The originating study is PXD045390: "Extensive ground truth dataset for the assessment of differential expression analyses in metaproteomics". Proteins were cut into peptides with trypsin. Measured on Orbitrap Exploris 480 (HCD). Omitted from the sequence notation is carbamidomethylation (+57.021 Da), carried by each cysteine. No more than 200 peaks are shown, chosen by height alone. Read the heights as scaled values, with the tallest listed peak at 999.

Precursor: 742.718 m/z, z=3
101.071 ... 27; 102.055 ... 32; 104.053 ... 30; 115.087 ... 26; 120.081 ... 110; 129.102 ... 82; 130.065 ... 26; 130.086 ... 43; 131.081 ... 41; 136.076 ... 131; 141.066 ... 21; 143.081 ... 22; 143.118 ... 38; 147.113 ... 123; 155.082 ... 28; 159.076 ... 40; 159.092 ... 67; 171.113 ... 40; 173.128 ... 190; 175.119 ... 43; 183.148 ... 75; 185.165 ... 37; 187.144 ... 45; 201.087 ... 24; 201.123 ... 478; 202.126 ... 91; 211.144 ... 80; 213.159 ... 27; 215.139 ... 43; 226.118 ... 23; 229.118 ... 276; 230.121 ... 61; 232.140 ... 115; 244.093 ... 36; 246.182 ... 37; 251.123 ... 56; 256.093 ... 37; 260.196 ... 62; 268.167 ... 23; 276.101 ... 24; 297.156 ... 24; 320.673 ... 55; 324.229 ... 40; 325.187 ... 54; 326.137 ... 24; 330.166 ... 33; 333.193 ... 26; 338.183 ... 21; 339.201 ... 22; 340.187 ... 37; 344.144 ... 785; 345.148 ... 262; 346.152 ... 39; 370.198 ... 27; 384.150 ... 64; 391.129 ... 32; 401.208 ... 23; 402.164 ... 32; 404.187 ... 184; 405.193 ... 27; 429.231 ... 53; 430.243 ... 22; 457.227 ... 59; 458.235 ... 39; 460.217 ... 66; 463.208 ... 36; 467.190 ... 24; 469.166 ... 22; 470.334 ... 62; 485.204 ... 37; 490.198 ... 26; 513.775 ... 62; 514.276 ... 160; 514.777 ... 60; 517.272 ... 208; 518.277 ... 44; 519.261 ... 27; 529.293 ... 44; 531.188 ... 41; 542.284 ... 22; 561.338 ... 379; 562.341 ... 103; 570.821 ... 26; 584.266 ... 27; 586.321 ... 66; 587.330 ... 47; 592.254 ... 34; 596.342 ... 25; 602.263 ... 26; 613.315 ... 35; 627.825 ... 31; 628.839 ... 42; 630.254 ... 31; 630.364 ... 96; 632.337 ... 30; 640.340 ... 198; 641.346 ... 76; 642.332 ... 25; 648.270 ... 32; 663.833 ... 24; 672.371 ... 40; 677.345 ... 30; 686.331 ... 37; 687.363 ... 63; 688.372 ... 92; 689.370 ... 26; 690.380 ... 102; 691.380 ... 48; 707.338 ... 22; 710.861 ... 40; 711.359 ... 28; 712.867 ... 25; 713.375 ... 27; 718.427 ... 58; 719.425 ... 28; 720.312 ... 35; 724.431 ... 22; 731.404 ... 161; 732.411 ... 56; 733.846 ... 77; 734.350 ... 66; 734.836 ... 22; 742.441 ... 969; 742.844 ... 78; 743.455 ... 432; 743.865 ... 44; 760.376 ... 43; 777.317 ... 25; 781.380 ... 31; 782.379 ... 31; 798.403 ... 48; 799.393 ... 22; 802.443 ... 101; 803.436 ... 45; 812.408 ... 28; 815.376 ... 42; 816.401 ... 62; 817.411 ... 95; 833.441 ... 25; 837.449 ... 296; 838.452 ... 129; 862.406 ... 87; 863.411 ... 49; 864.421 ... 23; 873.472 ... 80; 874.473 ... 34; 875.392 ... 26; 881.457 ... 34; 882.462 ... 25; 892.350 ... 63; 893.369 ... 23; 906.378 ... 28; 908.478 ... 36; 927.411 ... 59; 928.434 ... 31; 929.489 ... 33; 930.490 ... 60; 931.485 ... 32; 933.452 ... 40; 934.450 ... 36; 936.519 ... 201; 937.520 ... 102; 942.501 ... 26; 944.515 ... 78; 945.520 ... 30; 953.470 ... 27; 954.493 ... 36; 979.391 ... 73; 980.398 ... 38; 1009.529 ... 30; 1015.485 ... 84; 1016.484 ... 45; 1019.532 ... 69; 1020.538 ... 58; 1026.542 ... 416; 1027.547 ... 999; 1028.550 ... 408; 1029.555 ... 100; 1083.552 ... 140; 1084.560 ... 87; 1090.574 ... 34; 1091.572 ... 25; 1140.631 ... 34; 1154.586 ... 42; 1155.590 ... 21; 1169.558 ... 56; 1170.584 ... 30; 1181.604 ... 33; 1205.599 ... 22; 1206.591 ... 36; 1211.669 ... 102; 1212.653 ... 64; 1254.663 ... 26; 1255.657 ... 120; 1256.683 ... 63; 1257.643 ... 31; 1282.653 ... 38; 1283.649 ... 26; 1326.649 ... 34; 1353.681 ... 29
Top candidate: SLEANYTHVPGIAAATILGDGR
Chance of being right: 99%
Other contenders: none close
Molecular formula: C97H156N28O32
Calculated monoisotopic mass: 2225.1440 Da
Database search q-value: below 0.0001
Marked peaks: 175.119 y1+, 232.140 y2+, 404.187 y4+, 517.272 y5+, 630.364 y6+, 731.404 y7+, 802.443 y8+, 873.472 y9+, 944.515 y10+, 1211.669 y13+, 201.123 b2+, 330.166 b3+, 401.208 b4+, 1015.485 b9+, 1169.558 b11+, 1282.653 b12+, 1353.681 b13+, 677.345 b13++, 712.867 b14++, 173.128 a2+, 268.167 int(PGI), 338.183 int(THV), 339.201 int(PGIA), 102.055 E immonium, 136.076 Y immonium, 202.126 b2+ iso1, 405.193 y4+ iso1, 518.277 y5+ iso1, 732.411 y7+ iso1, 874.473 y9+ iso1, 945.520 y10+ iso1, 1016.484 b9+ iso1, 1283.649 b12+ iso1
Probably mixed in: DIDLPLETGPGEVK, charge 2, m/z 741.89; its peaks: 147.113 y1+, 229.118 b2+, 246.182 y2+, 344.144 b3+, 457.227 b4+, 529.293 y5+, 586.321 y6+, 687.363 y7+, 929.489 y9+, 1026.542 y10+, 1254.663 y12+